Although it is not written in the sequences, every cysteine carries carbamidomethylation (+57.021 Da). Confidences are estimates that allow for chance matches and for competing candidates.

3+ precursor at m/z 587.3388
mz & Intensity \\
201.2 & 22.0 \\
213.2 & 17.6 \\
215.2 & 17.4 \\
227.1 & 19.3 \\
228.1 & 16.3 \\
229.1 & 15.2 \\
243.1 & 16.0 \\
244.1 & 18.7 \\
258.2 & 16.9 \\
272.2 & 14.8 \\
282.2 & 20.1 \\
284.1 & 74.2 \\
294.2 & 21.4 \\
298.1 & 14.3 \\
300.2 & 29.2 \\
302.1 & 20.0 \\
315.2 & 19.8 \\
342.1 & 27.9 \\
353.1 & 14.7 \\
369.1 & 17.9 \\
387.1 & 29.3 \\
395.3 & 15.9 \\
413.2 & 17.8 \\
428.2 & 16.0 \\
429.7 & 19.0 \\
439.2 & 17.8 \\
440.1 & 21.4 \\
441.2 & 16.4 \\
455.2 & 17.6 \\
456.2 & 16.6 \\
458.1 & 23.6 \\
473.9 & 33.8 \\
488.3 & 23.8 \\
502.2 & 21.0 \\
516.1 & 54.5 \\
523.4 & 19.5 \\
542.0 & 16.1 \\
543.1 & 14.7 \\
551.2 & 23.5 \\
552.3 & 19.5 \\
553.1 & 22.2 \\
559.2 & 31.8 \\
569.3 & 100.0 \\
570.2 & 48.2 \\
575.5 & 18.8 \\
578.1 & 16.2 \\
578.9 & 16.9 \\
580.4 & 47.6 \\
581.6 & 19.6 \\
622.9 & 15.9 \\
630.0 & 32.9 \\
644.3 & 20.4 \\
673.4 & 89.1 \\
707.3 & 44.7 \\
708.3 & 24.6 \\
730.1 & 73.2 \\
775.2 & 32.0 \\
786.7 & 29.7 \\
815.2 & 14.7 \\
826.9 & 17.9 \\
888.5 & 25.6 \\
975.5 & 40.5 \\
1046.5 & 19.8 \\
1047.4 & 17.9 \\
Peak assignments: 516.1 y5 | 644.3 y6 +K | 775.2 y7 +M | 888.5 y8 +L | 975.5 y9 +S | 488.3 y9++ | 1046.5 y10 +A | 580.4 y11++ +L | 630.0 y12++ +V | 673.4 y13++ +S | 730.1 y14++ +L | 786.7 y15++ +L | 302.1 b3 +STL | 502.2 b5 +LS | 559.2 b11++ | 622.9 b12++ +K | 284.1 b3-H2O
Top hit: STLLSVLASLMKPQSGK
Est. probability: 0.99
Formula: C77H138N20O24S; Monoisotopic mass: 1758.9914 Da; Mass error: +1.8 ppm; Backbone bonds with an ion: 11 of 16; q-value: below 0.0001; Measured neutral mass: 1758.995 Da; Order not fixed by the main ion series: S1-T2, P13-K17

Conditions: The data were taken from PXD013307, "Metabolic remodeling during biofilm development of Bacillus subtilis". Sample species: Bacillus subtilis subsp. subtilis NCIB 3610 = ATCC 6051 = DSM 10. Conditions of this sample: strain: NCIB 3610; material: pellicle biofilm cells; time: 28 h. Enzyme used for proteolysis: trypsin. Tandem mass spectra were obtained by HCD. Fragments were measured at unit resolution, so match them within 0.5 m/z.